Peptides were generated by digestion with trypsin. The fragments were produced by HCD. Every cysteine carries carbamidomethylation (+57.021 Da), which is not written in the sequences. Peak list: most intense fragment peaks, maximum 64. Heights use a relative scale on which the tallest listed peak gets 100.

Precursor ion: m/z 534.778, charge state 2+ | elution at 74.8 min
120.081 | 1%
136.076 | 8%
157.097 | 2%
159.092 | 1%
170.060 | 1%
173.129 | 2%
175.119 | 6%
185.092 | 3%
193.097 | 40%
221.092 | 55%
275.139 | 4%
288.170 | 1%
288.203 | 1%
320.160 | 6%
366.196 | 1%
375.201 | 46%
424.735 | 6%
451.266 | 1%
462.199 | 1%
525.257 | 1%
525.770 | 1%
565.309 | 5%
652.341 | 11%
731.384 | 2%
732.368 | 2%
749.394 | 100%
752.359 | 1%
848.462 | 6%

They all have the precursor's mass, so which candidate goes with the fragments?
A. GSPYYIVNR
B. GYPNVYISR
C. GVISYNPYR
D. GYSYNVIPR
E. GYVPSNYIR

(E)
Count the b and y ions that match: 1 for A, 4 for B, 4 for C, 4 for D and 11 for E.

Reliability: 99%
Ion assignments:
ion	m/z
imm. Y	136.076
int. PS-CO	157.097
y1	175.119
int. PS	185.092
a2	193.097
b2	221.092
y2	288.203
b3	320.160
y6-H2O(2+)	366.196
y6(2+)	375.201
y7(2+)	424.735
y3	451.266
int. PSNY	462.199
precursor-H2O(2+)	525.770
y4	565.309
y5	652.341
y6-H2O	731.384
y6-NH3	732.368
y6	749.394
y7	848.462